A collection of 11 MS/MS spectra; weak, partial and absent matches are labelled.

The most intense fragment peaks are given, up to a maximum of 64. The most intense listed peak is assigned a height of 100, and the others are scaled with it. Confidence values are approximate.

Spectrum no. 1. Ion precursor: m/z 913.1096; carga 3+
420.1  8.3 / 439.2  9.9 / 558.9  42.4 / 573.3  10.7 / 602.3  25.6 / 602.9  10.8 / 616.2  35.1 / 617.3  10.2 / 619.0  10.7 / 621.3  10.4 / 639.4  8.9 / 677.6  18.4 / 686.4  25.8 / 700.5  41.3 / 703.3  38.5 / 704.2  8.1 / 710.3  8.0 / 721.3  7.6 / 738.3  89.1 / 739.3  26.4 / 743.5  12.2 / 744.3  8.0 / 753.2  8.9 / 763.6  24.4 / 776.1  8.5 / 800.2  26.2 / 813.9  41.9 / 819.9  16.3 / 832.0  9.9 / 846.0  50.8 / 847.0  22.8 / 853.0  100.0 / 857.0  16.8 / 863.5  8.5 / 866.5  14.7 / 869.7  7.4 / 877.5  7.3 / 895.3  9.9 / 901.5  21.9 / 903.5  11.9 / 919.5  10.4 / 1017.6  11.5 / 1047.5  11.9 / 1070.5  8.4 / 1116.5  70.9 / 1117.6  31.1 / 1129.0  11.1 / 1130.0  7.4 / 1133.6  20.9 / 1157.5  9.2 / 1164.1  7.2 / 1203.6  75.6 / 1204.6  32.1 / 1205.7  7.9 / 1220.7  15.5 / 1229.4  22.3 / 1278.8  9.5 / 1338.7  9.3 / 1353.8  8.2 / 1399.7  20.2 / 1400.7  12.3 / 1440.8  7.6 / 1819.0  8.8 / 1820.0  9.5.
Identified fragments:
y8 919.5
y9 1047.5
y12 1338.7
b3 573.3
b4 686.4
b5 743.5
b6 903.5
b7 1017.6
b8 1116.5
b8++ 558.9
b9 1203.6
b11 1399.7
b11++ 700.5
b14++ 846.0
b15 1819.0
b19++ 1129.0
b21++ 1229.4
b22++ 1278.8
b13-H2O++ 763.6
b8 isotope 1117.6
b9 isotope 1204.6
b11 isotope 1400.7
b15 isotope 1820.0
Best match: [+229.1629]-EDVLGC[+57.0215]NVSPVSGFQPPDESLVY
Confidence: 0.90
Competing matches: none close

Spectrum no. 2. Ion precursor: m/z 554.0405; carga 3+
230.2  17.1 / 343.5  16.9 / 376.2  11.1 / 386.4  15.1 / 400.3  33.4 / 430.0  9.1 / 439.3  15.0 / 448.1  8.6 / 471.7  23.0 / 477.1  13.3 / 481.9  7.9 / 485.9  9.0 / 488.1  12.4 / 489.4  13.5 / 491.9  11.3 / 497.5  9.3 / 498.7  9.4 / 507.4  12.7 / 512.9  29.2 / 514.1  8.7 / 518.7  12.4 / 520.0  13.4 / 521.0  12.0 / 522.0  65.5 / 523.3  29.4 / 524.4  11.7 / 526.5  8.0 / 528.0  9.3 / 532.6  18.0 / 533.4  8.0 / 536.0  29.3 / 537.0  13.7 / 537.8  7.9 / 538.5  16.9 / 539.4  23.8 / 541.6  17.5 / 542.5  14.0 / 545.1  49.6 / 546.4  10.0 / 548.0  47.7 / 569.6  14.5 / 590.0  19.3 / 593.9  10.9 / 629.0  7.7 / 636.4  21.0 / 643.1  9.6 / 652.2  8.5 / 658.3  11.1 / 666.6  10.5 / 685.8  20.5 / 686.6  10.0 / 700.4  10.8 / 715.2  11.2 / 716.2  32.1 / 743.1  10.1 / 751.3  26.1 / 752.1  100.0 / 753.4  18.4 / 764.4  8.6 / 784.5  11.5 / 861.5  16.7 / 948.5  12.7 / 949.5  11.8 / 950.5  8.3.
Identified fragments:
y1 376.2
y2 523.3
y3 636.4
y4 764.4
y5 861.5
y6++ 488.1
y7++ 666.6
b2 686.6
b3++ 400.3
b5++ 512.9
b6++ 569.6
b7++ 643.1
prec-H2O+++ 548.0
y2 isotope 524.4
Best match: [+229.1629]-VK[+229.1629]LPQIFK[+229.1629]
Confidence: 0.99
Competing matches: none close

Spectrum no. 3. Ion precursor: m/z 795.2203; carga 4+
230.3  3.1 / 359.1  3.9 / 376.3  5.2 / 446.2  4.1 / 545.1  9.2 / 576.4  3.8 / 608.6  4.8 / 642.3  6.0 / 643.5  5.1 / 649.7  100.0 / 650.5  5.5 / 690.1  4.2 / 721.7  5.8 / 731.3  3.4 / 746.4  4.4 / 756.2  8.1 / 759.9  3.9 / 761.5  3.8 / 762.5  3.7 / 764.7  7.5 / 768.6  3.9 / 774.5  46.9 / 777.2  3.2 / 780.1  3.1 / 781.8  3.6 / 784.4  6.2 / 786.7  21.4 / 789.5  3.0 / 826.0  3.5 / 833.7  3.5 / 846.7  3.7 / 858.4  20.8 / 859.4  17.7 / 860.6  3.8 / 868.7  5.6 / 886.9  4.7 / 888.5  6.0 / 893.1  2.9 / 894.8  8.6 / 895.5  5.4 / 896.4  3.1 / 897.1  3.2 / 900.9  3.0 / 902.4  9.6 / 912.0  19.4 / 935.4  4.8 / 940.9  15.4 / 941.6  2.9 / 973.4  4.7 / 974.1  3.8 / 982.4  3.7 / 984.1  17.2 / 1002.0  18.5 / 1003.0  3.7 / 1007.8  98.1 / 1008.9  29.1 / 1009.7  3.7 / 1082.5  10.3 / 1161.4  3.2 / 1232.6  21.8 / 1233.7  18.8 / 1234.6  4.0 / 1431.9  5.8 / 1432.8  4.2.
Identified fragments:
y1 376.3
y3 576.4
y5 761.5
y6 858.4
y8++ 690.1
y9++ 746.4
y11+++ 649.7
y19+++ 940.9
b2 446.2
b4 642.3
b5 789.5
b6 888.5
b9 1232.6
b14+++ 774.5
b10-H2O++ or y10-NH3++ 786.7
b9 isotope 1233.7
Best match: [+229.1629]-ESPVFVQTDK[+229.1629]PIYK[+229.1629]PGQTVK[+229.1629]
Confidence: 0.99
Competing matches: none close

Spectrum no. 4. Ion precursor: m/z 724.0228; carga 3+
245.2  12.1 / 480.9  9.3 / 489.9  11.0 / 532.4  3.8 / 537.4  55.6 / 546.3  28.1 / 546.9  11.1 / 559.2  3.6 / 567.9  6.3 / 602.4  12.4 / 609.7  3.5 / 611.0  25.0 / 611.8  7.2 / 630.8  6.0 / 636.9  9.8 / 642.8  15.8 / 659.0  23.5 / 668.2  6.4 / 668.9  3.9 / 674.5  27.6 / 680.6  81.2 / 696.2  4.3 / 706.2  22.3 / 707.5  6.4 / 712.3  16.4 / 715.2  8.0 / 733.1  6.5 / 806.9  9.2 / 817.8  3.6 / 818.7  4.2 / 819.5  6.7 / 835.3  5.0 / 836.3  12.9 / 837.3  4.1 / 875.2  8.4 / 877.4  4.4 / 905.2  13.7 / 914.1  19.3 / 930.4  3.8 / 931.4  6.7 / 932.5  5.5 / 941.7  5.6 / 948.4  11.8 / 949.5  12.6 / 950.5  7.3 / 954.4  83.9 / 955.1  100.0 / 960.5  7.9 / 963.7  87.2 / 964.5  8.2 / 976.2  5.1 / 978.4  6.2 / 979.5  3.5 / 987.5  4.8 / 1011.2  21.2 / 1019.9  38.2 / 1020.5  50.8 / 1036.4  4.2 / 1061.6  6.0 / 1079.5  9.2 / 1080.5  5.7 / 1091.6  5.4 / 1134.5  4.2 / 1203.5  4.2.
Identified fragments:
y2 245.2
y5 559.2
y6 706.2
y7 835.3
y9 1079.5
b3 532.4
b6 877.4
b7 978.4
b7++ 489.9
b8 1091.6
b8++ 546.3
b9++ 611.0
b14++ 914.1
b15++ 963.7
b16++ 1019.9
b7-H2O 960.5
b8-H2O++ 537.4
b9-NH3 1203.5
b15-H2O++ 954.4
b16-H2O++ 1011.2
b7 isotope 979.5
y9 isotope 1080.5
Best match: [+229.1629]-STNSEETIEDEFNTVLL
Confidence: 0.90
Competing matches: none close

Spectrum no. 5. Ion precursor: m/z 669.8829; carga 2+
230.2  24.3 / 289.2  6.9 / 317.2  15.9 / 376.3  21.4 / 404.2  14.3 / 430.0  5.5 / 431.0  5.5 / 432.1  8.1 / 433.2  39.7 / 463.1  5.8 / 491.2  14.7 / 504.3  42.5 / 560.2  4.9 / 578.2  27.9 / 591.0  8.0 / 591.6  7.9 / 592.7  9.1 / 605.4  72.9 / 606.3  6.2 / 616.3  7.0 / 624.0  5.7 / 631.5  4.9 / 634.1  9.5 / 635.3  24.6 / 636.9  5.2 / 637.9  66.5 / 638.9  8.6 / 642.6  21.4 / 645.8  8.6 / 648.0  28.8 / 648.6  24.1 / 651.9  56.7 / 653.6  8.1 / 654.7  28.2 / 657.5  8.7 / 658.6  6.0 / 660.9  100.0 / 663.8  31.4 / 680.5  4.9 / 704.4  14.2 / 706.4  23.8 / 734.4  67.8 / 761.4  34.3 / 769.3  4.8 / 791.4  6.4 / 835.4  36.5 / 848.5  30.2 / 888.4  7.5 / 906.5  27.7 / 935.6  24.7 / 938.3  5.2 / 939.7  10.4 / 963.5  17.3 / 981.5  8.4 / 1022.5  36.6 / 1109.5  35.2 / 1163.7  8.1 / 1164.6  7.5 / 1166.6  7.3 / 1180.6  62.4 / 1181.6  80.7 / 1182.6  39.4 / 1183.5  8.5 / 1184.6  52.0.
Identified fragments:
y2 433.2
y3 504.3
y4 605.4
y5 704.4
y6 761.4
y7 848.5
y8 935.6
y9 1022.5
b1 317.2
b2 404.2
b3 491.2
b4 578.2
b5 635.3
b6 734.4
b7 835.4
b8 906.5
b9 963.5
b4-H2O 560.2
b8-H2O 888.4
a1 289.2
a3 463.1
a6 706.4
y1 or a2 376.3
prec-H2O++ 660.9
y4 isotope 606.3
Best match: [+229.1629]-SSSSGVTAGK[+229.1629]
Confidence: 0.99
Competing matches: none close

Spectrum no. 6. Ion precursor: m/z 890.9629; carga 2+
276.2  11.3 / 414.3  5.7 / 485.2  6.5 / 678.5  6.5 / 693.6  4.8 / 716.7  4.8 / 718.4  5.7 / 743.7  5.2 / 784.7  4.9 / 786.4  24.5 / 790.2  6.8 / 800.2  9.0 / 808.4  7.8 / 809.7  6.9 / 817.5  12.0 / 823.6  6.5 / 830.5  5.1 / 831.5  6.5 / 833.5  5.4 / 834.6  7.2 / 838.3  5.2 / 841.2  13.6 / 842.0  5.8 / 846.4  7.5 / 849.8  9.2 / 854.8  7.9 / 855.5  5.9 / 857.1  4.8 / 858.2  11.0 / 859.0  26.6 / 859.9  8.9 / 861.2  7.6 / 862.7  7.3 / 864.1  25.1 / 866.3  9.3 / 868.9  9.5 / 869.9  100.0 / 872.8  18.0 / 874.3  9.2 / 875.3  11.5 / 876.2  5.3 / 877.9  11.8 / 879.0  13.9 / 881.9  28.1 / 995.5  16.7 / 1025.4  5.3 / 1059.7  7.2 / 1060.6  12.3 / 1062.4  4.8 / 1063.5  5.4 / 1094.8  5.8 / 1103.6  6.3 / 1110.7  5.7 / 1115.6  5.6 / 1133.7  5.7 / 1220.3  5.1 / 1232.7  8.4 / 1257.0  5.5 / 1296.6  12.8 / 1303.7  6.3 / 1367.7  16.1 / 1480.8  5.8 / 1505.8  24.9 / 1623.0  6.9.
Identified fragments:
y2 276.2
y9 995.5
y10 1110.7
y12 1296.6
y13 1367.7
y14 1480.8
b2 414.3
b3 485.2
b6 786.4
b9 1133.7
b10 1232.7
b11 1303.7
b13 1505.8
y8-H2O 830.5
y8-NH3 831.5
b9-H2O 1115.6
prec-H2O++ 881.9
Best match: [+229.1629]-AIAGEDFSIVASDTR
Confidence: 0.99
Competing matches: none close

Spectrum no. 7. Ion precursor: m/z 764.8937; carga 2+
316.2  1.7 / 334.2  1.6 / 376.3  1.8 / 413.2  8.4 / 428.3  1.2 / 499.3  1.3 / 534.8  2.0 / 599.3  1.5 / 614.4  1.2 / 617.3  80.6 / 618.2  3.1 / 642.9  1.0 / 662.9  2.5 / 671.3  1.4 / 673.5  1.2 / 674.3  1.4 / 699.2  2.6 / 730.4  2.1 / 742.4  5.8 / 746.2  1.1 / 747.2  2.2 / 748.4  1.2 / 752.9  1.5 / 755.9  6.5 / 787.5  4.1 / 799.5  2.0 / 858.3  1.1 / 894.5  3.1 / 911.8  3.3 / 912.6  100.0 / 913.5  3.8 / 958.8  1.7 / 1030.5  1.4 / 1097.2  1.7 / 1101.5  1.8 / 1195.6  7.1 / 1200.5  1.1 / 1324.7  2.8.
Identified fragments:
y2 334.2
y5 617.3
y6 730.4
y7 787.5
b6 742.4
b7 799.5
b8 912.6
b11 1195.6
b12 1324.7
b8-H2O 894.5
prec-H2O++ 755.9
y5 isotope 618.2
b8 isotope 913.5
Best match: [+229.1629]-VVADGAGLPGEEW
Confidence: 0.99
Competing matches: none close

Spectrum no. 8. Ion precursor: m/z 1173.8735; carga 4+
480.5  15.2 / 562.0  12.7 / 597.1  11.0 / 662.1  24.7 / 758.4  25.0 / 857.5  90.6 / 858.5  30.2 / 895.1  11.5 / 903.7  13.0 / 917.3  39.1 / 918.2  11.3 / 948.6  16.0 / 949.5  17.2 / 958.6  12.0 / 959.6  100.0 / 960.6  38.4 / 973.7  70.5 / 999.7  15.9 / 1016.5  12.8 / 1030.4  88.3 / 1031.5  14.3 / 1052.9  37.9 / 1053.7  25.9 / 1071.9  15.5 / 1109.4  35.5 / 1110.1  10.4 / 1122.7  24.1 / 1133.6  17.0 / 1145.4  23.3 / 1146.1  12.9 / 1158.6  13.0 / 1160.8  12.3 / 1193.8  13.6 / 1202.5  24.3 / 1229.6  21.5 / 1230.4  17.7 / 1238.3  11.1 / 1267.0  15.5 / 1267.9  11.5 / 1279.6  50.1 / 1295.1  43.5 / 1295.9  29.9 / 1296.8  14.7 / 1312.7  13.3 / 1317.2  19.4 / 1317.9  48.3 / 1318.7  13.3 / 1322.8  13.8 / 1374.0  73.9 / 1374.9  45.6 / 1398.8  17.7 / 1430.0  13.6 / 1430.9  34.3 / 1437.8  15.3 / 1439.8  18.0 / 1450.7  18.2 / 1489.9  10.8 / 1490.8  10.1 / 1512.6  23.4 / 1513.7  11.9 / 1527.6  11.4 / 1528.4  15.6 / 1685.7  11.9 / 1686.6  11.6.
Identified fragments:
y4 959.6
y4++ 480.5
y5 1122.7
y5++ 562.0
y6 1193.8
y7 1322.8
y7++ 662.1
y8 1437.8
y13++ 1052.9
y14++ 1109.4
y15++ 1158.6
y17++ 1267.0
y18++ 1317.2
y19++ 1374.0
y21+++ 999.7
y22++ 1527.6
b5 758.4
b6 857.5
b10 1295.9
b15++ 917.3
b16++ 973.7
b17++ 1030.4
b19++ 1145.4
b21++ 1238.3
b22++ 1295.1
b28++ 1685.7
b25++ or y21-H2O++ 1489.9
b6 isotope 858.5
y4 isotope 960.6
b10 isotope 1296.8
Best match: [+229.1629]-NPFGLVPVLENTQGHLITESVITC[+57.0215]EYLDEAYPEK[+229.1629]K[+229.1629] selected as M+1
Confidence: 0.80
Competing matches: [+229.1629]-NPFGLVPVLEN[+0.9840]TQGHLITESVITC[+57.0215]EYLDEAYPEK[+229.1629]K[+229.1629] (0.10)
The extra dalton could be deamidation or an isotope peak.

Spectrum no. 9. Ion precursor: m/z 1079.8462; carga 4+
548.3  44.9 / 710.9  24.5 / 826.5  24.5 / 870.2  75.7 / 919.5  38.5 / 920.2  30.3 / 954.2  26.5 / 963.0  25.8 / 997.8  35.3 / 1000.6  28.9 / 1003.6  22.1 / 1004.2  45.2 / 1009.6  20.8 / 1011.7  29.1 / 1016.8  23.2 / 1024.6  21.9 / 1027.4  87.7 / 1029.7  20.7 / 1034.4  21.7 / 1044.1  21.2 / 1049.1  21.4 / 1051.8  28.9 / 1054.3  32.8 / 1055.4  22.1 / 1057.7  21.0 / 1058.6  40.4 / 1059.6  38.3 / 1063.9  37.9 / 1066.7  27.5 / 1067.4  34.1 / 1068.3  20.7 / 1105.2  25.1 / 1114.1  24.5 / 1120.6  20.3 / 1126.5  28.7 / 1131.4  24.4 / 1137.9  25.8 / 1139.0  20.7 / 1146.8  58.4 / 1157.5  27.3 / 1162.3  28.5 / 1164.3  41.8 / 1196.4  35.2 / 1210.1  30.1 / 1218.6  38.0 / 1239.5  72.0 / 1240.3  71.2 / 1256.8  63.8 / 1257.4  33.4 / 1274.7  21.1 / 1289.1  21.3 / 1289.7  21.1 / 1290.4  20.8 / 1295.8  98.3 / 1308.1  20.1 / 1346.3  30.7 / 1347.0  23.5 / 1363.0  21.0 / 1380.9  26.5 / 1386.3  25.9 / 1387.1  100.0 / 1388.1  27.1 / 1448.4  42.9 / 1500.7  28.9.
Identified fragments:
y3 548.3
y5 826.5
y15++ 997.8
y16++ 1054.3
y18++ 1146.8
y19++ 1196.4
y20++ 1239.5
y22++ 1346.3
y24++ 1448.4
y31+++ 1295.8
b6 1016.8
b9++ 710.9
b12++ 870.2
b13++ 919.5
b14++ 963.0
b17++ 1105.2
b24+++ 1004.2
b25+++ 1058.6
b28+++ 1164.3
b30+++ 1256.8
b27+++ or y8-NH3 1126.5
b19++ or b29+++ 1218.6
b20++ or b8-H2O 1274.7
Best match: [+229.1629]-SDGIK[+229.1629]GLYQGFNVSVQGIIIYRAAYFGIYDTAK[+229.1629] selected as M+1
Confidence: 0.98
Competing matches: none close

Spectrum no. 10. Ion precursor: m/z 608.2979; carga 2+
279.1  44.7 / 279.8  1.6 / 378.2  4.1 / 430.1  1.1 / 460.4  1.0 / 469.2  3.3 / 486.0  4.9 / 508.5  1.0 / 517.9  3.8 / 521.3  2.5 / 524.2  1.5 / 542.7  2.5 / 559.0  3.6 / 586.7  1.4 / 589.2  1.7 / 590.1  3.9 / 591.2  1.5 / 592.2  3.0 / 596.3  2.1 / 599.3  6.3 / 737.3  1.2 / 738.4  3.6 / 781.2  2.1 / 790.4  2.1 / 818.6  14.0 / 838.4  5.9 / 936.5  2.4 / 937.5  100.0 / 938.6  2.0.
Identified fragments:
y2 279.1
y3 378.2
b2 524.2
b5 838.4
b6 937.5
prec-H2O++ 599.3
b6 isotope 938.6
Best match: [+229.1629]-FM[+15.9949]EGQVPY
Confidence: 0.55
Competing matches: none close

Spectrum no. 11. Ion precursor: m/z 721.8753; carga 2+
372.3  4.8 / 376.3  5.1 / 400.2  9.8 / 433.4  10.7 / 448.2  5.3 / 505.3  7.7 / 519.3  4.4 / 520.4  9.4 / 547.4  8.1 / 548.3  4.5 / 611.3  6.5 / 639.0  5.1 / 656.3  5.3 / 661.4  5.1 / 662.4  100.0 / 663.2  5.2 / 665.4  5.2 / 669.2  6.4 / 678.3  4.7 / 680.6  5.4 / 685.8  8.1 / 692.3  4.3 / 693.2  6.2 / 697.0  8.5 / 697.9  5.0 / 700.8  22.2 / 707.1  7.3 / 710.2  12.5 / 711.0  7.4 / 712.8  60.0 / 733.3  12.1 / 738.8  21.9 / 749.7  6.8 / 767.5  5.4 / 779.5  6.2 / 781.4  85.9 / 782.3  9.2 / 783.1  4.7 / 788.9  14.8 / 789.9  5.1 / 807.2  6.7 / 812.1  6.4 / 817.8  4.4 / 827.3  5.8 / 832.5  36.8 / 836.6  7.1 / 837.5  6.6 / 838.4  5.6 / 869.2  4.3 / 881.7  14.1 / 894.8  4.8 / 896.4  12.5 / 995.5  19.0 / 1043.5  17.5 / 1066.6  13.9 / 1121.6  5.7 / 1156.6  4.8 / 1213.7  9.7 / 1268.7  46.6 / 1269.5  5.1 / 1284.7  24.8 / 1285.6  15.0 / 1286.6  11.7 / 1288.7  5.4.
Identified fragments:
y4 448.2
y5 611.3
y6 710.2
y7 781.4
y8 896.4
y9 1043.5
y10 1156.6
b2 400.2
b3 547.4
b4 662.4
b5 733.3
b6 832.5
b7 995.5
b8 1066.6
b10 1268.7
y6-H2O 692.3
a2 372.3
a3 519.3
prec-H2O++ 712.8
b4 isotope 663.2
y7 isotope 782.3
b10 isotope 1269.5
Best match: [+229.1629]-GLFDAVYASDR
Confidence: 0.99
Competing matches: none close

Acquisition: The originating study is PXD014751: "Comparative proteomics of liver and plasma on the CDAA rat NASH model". Sample species: Rattus norvegicus. The peptides come from proteins digested with trypsin. The mass spectrometer used was Orbitrap Fusion Lumos, with CID as the fragmentation method. Fragments were measured at unit resolution, so match them within 0.5 m/z.